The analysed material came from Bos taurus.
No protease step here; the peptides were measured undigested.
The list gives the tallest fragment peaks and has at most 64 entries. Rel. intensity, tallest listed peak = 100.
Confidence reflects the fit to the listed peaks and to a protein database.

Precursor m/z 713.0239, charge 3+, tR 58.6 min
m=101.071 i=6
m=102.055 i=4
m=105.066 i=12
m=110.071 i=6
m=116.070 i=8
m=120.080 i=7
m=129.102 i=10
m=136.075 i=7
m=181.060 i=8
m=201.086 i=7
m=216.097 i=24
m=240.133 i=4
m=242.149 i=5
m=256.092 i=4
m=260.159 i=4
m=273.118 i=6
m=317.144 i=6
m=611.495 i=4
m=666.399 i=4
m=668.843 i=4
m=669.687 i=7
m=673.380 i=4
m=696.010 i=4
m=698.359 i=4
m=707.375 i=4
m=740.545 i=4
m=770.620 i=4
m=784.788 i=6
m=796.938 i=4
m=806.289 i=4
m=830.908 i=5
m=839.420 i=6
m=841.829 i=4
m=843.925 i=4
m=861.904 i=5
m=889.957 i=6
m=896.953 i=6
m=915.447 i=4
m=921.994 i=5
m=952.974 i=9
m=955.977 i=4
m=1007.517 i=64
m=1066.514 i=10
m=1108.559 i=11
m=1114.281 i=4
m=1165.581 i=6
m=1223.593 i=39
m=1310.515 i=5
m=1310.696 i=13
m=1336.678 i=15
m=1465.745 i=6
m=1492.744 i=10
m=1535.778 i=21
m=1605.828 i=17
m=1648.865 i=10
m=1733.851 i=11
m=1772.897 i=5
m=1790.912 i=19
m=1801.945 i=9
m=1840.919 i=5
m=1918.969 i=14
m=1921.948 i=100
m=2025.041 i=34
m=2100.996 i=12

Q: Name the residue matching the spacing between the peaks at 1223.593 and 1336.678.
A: They sit 113.085 apart, and that matches leucine or isoleucine (L/I) (residue mass 113.084).

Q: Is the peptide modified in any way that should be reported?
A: No reportable modification.

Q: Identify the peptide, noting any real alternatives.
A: SQGSELAQIDTPEDMKFLK (99%)

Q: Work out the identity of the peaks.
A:
m/z 101.071: immonium Q
m/z 102.055: immonium E
m/z 120.080: immonium F
m/z 129.102: y(1)-H2O
m/z 216.097: b(2)
m/z 242.149: int QI
m/z 256.092: b(3)-NH3
m/z 273.118: b(3)
m/z 666.399: y(5)
m/z 668.843: y(11)²⁺
m/z 952.974: y(17)-NH3²⁺
m/z 1007.517: y(8)
m/z 1108.559: y(9)
m/z 1223.593: y(10)
m/z 1336.678: y(11)
m/z 1535.778: y(13)
m/z 1648.865: y(14)
m/z 1921.948: y(17)

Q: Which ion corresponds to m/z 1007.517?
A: m/z: 1007.517 | Ion: y(8) | Description: the last 8 residues (PEDMKFLK), charge 1+